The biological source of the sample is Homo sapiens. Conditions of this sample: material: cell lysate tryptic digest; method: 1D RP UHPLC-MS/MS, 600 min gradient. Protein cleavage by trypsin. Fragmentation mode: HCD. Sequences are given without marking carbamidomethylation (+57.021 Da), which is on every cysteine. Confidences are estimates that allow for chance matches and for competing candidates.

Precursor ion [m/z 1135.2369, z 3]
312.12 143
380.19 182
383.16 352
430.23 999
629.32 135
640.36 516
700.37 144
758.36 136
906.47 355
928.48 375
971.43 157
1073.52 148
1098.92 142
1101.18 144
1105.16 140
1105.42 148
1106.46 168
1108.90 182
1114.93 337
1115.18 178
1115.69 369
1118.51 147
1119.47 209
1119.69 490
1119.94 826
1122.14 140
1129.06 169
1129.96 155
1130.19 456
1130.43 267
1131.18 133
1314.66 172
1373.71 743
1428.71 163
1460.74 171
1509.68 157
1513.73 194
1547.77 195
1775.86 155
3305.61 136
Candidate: RLETEASTGQQLNSLNLSSPFDLNFPLPGEK with an M+1 precursor 60% or RLETEASTGQQLNSLN[+0.9840]LSSPFDLNFPLPGEK 30%
Taxon: Homo sapiens
Observed mass: 3402.689 Da (M+1 peak)
Matched peaks (top candidate):
mz,ion
430.23,y4
640.36,y6
1373.71,y12
1460.74,y13
1547.77,y14
629.32,b5
700.37,b6
1073.52,b10
1314.66,b12
1428.71,b13
758.36,b14^2+
928.48,b17^2+
1129.06,b21-NH3^2+